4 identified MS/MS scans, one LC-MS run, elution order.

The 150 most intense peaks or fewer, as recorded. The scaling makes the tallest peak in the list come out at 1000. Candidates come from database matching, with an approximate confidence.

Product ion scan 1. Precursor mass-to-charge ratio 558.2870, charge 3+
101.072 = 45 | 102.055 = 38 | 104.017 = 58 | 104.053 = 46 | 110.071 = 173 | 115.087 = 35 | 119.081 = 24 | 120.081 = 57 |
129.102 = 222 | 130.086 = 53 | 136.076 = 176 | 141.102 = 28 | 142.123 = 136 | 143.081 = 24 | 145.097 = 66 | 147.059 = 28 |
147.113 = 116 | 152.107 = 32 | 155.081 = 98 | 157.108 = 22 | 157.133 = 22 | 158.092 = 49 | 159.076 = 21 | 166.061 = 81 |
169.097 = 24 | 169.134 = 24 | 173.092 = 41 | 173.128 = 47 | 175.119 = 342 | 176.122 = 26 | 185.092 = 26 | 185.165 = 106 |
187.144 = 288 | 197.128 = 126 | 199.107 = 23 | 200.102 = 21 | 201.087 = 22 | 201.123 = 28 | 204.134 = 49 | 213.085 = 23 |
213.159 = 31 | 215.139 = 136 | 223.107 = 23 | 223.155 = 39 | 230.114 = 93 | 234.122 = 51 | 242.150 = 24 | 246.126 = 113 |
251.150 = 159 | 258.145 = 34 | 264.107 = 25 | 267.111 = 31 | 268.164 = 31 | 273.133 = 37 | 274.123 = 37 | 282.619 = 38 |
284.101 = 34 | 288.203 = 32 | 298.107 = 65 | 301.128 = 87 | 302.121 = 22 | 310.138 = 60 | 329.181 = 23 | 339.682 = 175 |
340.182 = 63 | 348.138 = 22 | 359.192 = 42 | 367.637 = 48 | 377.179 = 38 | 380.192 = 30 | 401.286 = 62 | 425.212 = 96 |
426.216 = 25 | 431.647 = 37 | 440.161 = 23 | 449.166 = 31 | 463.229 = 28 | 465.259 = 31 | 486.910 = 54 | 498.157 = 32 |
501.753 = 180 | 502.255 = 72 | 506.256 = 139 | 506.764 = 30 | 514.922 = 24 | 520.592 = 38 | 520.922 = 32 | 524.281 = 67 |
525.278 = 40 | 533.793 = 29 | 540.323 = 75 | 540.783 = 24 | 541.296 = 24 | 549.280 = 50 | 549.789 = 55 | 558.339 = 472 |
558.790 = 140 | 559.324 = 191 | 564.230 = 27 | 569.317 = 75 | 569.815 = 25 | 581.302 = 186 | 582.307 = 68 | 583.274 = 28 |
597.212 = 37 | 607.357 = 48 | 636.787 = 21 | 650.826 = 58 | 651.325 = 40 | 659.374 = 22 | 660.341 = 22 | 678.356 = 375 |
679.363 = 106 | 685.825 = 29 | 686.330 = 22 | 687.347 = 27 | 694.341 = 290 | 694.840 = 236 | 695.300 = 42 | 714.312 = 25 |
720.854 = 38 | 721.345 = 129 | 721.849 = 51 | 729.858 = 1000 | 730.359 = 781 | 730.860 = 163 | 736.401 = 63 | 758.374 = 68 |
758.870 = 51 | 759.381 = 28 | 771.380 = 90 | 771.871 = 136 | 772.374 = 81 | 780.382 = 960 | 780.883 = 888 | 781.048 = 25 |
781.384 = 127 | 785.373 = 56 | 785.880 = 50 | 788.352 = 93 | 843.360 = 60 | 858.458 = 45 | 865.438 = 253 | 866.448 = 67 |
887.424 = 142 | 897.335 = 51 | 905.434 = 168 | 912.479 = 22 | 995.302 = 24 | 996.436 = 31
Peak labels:
ion	m/z
y1	175.12
y2	288.20
y3	401.29
y5	659.37
y7(2+)	465.26
y8(2+)	533.79
y10(2+)	650.83
y11(2+)	694.34
y11(3+)	463.23
y12(2+)	729.86
y12(3+)	486.91
y13(2+)	780.38
y13(3+)	520.59
b2	215.14
b11(2+)	636.79
y1-H2O	157.11
y1-NH3	158.09
y11-NH3(2+)	685.83
y12-H2O(2+)	720.85
y12-NH3(2+)	721.35
y13-H2O(2+)	771.38
y13-NH3(2+)	771.87
b2-H2O	197.13
b3-H2O	268.16
a2	187.14
internal TA-CO	145.10
internal TA-H2O	155.08
internal AS	159.08
internal TA	173.09
Imm-E	102.06
Imm-M	104.05
Imm-H	110.07
y1 13C	176.12
y13(3+) 13C	520.92
y10(2+) 13C	651.33
y11-NH3(2+) 13C	686.33
y11(2+) 13C	694.84
y12-NH3(2+) 13C	721.85
y12(2+) 13C	730.36
y12(2+) 13C2	730.86
y13-NH3(2+) 13C	772.37
y13(2+) 13C	780.88
y13(2+) 13C2	781.38
Matches: {"ITASM[+31.9898]AHNREELLR": "90%"}

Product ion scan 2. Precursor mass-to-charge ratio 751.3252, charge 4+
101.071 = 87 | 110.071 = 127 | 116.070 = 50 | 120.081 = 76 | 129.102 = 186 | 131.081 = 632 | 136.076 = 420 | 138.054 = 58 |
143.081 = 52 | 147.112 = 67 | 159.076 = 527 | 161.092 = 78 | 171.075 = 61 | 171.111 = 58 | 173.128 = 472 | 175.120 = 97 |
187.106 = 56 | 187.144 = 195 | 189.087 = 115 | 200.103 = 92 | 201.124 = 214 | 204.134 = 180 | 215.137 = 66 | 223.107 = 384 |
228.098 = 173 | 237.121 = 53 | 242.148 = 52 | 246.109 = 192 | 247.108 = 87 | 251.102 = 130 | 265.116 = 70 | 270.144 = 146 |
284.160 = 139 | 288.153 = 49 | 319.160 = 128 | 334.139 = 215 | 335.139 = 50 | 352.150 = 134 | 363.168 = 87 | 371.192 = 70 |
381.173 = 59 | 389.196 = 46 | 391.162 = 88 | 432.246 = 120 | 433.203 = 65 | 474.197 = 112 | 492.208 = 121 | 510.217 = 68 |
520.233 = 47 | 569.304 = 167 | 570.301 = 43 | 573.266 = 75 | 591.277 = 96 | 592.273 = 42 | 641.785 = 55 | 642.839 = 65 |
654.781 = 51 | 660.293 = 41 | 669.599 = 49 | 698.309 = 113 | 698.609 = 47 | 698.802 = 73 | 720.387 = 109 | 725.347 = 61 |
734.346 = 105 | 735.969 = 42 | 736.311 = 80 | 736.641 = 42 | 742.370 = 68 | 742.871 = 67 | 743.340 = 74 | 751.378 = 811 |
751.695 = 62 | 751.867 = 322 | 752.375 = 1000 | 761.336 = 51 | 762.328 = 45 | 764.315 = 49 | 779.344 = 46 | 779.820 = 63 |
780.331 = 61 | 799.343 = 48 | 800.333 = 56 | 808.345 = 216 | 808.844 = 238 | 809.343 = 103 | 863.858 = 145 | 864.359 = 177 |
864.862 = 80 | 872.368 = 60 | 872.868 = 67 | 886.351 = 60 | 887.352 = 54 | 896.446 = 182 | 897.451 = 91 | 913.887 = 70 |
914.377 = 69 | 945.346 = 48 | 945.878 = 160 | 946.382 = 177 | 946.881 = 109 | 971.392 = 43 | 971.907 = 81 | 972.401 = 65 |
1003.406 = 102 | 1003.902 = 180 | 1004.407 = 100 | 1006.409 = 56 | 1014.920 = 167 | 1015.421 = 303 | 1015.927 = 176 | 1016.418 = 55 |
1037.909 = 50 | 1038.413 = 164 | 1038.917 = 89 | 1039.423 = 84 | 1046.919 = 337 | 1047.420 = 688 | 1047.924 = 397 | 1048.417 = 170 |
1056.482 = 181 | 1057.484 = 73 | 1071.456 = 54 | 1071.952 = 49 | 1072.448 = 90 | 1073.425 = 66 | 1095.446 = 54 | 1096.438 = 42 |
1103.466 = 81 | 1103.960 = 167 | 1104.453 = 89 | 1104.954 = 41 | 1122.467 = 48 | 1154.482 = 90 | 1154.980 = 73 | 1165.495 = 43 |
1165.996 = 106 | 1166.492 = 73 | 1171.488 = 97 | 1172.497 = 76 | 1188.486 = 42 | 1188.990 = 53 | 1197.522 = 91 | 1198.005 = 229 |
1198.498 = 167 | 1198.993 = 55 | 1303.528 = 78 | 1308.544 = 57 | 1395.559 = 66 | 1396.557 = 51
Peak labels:
ion	m/z
y1	147.11
y2	204.13
y3	319.16
y4	432.25
y5	569.30
y8	896.45
y9	1056.48
y10	1171.49
y11	1308.54
y11(2+)	654.78
y12(2+)	698.31
y13(2+)	779.82
y13(3+)	520.23
y14(2+)	808.35
y15(2+)	872.37
y16(2+)	945.88
y17(2+)	1003.41
y18(2+)	1046.92
y19(2+)	1103.47
y19(3+)	735.97
y21(2+)	1197.52
b2	159.08
b3	246.11
b5	510.22
y1-H2O	129.10
y2-NH3	187.11
y10-NH3	1154.48
y14-H2O(2+)	799.34
y15-NH3(2+)	863.86
y16-CH4SO(2+)	913.89
y18-CH4SO(2+)	1014.92
y18-H2O(2+)	1037.91
y18-NH3(2+)	1038.41
y19-CH4SO(2+)	1071.46
y21-CH4SO(2+)	1165.50
y21-H2O(2+)	1188.49
b3-H2O	228.10
b4-H2O	391.16
b5-H2O	492.21
b6-H2O	591.28
b8-H2O	779.34
a2	131.08
internal ST-CO	161.09
internal ST-H2O	171.08
internal TV-CO	173.13
internal TI-CO	187.14
internal ST	189.09
internal TV	201.12
internal TI	215.14
internal SY-CO	223.11
internal YT-H2O	247.11
internal SY	251.10
internal YT	265.12
internal TVS-H2O	270.14
internal TVS	288.15
internal SYT-H2O	334.14
internal SYT	352.15
Imm-Q	101.07
Imm-H	110.07
Imm-Y	136.08
internal SYT-H2O 13C	335.14
y14(2+) 13C	808.84
y14(2+) 13C2	809.34
y15-NH3(2+) 13C	864.36
y15-NH3(2+) 13C2	864.86
y15(2+) 13C	872.87
y8 13C	897.45
y16(2+) 13C	946.38
y16(2+) 13C2	946.88
y17(2+) 13C	1003.90
y17(2+) 13C2	1004.41
y18-CH4SO(2+) 13C	1015.42
y18-CH4SO(2+) 13C2	1015.93
y18-NH3(2+) 13C	1038.92
y18-NH3(2+) 13C2	1039.42
y18(2+) 13C	1047.42
y18(2+) 13C2	1047.92
y18(2+) 13C3	1048.42
y9 13C	1057.48
y19-CH4SO(2+) 13C	1071.95
y19-CH4SO(2+) 13C2	1072.45
y19(2+) 13C	1103.96
y19(2+) 13C2	1104.45
y19(2+) 13C3	1104.95
y21-CH4SO(2+) 13C	1166.00
y21-CH4SO(2+) 13C2	1166.49
y10 13C	1172.50
y21-H2O(2+) 13C	1188.99
Matches: {"SASYTVSTISDM[+15.9949]QGYSHDC[+57.0215]PTEHLN[+0.9840]GK": "99%"}

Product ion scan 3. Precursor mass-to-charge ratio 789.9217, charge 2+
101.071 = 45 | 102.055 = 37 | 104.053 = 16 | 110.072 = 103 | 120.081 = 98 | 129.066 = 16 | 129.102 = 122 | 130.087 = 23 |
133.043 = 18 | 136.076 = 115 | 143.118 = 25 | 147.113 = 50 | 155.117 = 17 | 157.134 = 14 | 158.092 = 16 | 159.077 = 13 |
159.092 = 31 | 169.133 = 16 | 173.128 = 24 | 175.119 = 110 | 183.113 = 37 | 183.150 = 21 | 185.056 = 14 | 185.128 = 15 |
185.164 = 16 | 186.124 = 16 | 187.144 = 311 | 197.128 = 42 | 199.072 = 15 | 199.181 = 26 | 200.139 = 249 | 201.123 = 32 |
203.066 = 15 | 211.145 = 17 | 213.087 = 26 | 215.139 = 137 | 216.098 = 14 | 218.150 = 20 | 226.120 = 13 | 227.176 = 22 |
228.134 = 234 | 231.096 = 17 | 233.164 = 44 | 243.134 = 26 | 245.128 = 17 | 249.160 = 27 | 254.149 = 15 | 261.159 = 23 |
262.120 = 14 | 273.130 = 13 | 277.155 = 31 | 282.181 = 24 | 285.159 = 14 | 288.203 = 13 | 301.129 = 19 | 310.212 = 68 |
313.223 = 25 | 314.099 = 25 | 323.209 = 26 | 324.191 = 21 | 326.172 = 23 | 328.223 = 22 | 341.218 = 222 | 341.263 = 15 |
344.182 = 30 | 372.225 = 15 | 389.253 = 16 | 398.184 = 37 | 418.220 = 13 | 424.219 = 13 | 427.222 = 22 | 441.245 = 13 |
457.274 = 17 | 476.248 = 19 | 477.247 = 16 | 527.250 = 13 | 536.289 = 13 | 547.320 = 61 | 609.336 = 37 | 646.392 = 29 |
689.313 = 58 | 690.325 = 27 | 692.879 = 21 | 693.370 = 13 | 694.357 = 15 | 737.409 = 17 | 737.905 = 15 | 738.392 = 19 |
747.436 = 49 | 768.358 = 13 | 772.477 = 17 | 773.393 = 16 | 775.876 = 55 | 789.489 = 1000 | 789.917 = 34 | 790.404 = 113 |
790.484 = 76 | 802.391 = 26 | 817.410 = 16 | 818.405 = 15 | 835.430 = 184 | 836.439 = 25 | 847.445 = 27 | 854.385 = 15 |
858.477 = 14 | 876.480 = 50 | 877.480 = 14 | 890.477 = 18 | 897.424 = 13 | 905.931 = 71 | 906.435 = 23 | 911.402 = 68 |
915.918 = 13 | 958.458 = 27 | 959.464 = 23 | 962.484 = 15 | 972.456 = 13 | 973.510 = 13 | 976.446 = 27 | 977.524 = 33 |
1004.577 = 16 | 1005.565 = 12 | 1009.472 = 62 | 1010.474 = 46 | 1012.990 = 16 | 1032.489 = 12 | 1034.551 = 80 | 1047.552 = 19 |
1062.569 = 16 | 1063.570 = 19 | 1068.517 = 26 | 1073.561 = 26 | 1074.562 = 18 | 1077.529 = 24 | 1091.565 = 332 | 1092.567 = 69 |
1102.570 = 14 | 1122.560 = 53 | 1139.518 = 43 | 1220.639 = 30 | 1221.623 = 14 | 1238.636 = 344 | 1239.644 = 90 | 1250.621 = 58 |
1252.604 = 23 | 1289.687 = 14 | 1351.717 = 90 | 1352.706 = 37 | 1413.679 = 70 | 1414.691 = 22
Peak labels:
ion	m/z
y1	175.12
y2	288.20
y3	389.25
y5	547.32
y6	646.39
y7	747.44
y8	876.48
y9	977.52
y10	1034.55
y11	1091.57
y12	1238.64
y13	1351.72
b2	228.13
b3	341.22
y1-NH3	158.09
y3-NH3	372.23
y8-H2O	858.48
y11-H2O	1073.56
y12-H2O	1220.64
y12-NH3	1221.62
b3-H2O	323.21
b3-NH3	324.19
a2	200.14
a3	313.22
internal GT	159.08
internal TV-CO	173.13
internal TV-H2O	183.11
internal TL-CO	187.14
internal TL-H2O	197.13
internal LL-CO	199.18
internal TV	201.12
internal TE-H2O	213.09
internal TL	215.14
internal GGT	216.10
internal LL	227.18
internal TE	231.10
internal LF-CO	233.16
internal LF	261.16
internal FGG	262.12
Imm-E	102.06
Imm-F	120.08
y8 13C	877.48
y11-H2O 13C	1074.56
y11 13C	1092.57
y12 13C	1239.64
Matches: {"NLLFGGTETVGTTLR": "90%"}

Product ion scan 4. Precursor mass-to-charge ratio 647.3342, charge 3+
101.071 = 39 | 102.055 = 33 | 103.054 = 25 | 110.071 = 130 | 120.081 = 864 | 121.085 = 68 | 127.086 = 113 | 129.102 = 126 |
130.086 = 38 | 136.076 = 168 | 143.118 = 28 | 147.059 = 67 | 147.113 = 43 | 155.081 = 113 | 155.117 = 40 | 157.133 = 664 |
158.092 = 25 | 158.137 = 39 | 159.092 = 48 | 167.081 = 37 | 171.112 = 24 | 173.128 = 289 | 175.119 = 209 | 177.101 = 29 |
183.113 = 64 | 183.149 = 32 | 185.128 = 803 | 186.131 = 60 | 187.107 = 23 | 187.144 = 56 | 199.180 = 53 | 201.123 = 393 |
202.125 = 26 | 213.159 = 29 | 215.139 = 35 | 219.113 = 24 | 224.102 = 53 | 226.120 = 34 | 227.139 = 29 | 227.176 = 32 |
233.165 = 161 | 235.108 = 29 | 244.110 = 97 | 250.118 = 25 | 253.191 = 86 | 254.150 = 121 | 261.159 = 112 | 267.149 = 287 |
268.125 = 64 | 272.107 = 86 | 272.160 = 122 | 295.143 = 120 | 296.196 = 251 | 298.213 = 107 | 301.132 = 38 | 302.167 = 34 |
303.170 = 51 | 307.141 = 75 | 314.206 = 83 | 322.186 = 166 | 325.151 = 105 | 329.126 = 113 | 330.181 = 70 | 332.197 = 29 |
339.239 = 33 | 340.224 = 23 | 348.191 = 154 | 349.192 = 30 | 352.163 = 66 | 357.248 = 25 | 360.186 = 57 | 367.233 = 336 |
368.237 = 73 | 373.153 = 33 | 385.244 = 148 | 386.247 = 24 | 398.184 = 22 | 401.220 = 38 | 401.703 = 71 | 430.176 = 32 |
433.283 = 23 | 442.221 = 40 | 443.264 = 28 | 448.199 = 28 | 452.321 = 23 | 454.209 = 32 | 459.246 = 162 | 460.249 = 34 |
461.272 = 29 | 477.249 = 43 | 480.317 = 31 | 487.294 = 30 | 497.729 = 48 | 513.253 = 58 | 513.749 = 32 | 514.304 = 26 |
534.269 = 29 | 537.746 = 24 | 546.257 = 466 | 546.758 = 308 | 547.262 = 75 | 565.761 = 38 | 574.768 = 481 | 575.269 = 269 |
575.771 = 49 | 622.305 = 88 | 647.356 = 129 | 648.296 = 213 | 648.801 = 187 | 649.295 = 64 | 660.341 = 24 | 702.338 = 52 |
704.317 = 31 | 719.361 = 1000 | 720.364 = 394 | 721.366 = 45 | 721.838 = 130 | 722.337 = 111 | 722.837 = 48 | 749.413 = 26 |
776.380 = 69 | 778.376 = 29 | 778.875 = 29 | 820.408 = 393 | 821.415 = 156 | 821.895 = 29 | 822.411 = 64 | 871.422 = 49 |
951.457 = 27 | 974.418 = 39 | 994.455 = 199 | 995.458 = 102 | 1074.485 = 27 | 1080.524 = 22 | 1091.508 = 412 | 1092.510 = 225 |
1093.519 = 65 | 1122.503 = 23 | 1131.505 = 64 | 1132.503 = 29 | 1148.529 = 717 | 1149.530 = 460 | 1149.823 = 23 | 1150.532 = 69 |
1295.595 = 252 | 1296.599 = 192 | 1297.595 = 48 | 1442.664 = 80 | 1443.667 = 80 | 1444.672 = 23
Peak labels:
ion	m/z
y1	175.12
y2	322.19
y3	459.25
y4	622.31
y5	719.36
y5(2+)	360.19
y6	820.41
y7	994.46
y7(2+)	497.73
y8	1091.51
y8(2+)	546.26
y9	1148.53
y9(2+)	574.77
y10	1295.60
y11	1442.66
y11(2+)	721.84
y12(2+)	778.38
y13(2+)	821.90
b2	185.13
b3	298.21
b4	385.24
y1-NH3	158.09
y3-NH3	442.22
y5-NH3	702.34
y6-H2O(2+)	401.70
y8-NH3	1074.49
y8-NH3(2+)	537.75
y9-NH3	1131.51
y9-H2O(2+)	565.76
b4-H2O	367.23
b5-H2O	480.32
a2	157.13
a4	357.25
internal GP-CO	127.09
internal GP	155.08
internal LS-CO	173.13
internal LS-H2O	183.11
internal LS	201.12
internal IF-CO	233.17
internal PC[+71.0371]-CO	244.11
internal ALS-H2O	254.15
internal IF	261.16
internal FF-CO	267.15
internal PC[+71.0371]	272.11
internal ALS	272.16
internal FF	295.14
internal LSI-H2O	296.20
internal LSI	314.21
internal GPC[+71.0371]	329.13
internal SIF-H2O	330.18
internal SIF	348.19
internal FFG	352.16
internal PC[+71.0371]T	373.15
internal PYH	398.18
internal GPC[+71.0371]T	430.18
internal YHF	448.20
internal LSIF	461.27
Imm-H	110.07
Imm-F	120.08
Imm-Y	136.08
Imm-F 13C	121.09
a2 13C	158.14
b2 13C	186.13
internal LS 13C	202.13
internal SIF 13C	349.19
b4-H2O 13C	368.24
b4 13C	386.25
y3 13C	460.25
y8(2+) 13C	546.76
y8(2+) 13C2	547.26
y9(2+) 13C	575.27
y9(2+) 13C2	575.77
y5 13C	720.36
y5 13C2	721.37
y11(2+) 13C	722.34
y11(2+) 13C2	722.84
y12(2+) 13C	778.88
y6 13C	821.42
y6 13C2	822.41
y7 13C	995.46
y8 13C	1092.51
y8 13C2	1093.52
y9-NH3 13C	1132.50
y9 13C	1149.53
y9 13C2	1150.53
y10 13C	1296.60
y10 13C2	1297.60
y11 13C	1443.67
y11 13C2	1444.67
Matches: {"LALSIFFGPC[+71.0371]TPYHFR": "90%"}

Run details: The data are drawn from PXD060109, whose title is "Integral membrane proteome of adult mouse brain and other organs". Sampled organism(s): Mus musculus. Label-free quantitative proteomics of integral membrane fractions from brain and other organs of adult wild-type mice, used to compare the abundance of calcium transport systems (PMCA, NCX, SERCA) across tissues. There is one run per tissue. Recorded for this sample: genotype: wild type; material: lung; extract: integral membrane fraction (carbonate-extracted); time: adult. The sample was digested using trypsin.